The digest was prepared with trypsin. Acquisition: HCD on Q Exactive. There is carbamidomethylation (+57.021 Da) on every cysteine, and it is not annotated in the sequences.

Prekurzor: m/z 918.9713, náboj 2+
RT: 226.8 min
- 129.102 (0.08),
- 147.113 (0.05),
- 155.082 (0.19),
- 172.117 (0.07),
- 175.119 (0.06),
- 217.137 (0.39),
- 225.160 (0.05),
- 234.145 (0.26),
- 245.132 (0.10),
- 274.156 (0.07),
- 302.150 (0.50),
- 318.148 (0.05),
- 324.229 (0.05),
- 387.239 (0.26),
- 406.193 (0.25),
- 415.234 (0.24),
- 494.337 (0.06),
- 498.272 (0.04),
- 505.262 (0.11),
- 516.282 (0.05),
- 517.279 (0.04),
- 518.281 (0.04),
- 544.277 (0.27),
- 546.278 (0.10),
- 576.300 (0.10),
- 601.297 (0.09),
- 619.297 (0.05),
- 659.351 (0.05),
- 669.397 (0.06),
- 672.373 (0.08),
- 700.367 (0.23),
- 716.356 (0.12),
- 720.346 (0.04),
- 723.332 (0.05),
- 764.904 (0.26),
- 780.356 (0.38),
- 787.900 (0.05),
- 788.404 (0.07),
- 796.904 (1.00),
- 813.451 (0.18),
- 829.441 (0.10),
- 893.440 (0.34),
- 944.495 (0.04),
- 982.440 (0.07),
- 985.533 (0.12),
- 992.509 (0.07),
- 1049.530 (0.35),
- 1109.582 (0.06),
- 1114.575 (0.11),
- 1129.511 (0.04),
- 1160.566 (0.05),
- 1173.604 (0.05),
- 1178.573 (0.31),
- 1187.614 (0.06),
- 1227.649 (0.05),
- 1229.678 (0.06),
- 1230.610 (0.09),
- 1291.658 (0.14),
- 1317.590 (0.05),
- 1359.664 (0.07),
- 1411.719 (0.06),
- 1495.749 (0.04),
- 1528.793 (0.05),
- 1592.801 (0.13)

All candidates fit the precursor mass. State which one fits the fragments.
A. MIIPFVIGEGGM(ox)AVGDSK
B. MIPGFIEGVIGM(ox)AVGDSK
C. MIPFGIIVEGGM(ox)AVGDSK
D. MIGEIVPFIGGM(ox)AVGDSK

The answer is B.

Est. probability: 0.99
Annotated peaks: 129.102 = y_1-18 | 147.113 = y_1 | 155.082 = internal PG | 217.137 = a_2 | 234.145 = y_2 | 245.132 = b_2 | 302.150 = internal PGF | 318.148 = internal IGM(ox) | 406.193 = y_4 | 415.234 = internal IPGF | 505.262 = y_5 | 518.281 = a_5 | 544.277 = internal PGFIE | 546.278 = b_5 | 576.300 = y_6 | 601.297 = internal PGFIEG | 716.356 = y_8-64 | 723.332 = y_7 | 764.904 = y_16-64(2+) | 780.356 = y_8 | 787.900 = y_16-18(2+) | 788.404 = b_7 | 796.904 = y_16(2+) | 829.441 = y_9-64 | 893.440 = y_9 | 944.495 = b_9 | 985.533 = y_11-64 | 992.509 = y_10 | 1049.530 = y_11 | 1114.575 = y_12-64 | 1160.566 = y_12-18 | 1178.573 = y_12 | 1291.658 = y_13 | 1495.749 = y_15 | 1528.793 = y_16-64 | 1592.801 = y_16